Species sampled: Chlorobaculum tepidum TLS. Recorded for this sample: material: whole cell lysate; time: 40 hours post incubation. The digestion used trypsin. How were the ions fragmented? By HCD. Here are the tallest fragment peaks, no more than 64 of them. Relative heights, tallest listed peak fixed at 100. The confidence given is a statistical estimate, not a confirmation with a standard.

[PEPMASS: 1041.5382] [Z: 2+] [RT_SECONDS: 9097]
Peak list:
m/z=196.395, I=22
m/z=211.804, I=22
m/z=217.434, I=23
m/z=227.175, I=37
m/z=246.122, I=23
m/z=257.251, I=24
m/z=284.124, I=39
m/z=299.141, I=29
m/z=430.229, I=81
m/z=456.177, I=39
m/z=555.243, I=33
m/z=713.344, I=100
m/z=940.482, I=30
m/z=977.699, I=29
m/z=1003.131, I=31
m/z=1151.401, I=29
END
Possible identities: {"IIYYEVYVVINPGEPGEK": "possible"}
Precursor neutral mass: 2081.062 Da
What each peak is: y(7) (713.344) | y(4) (430.229) | internal YYE (456.177) | internal PGE (284.124) | b(2) (227.175) | internal YYEV (555.243) | y(9) (940.482)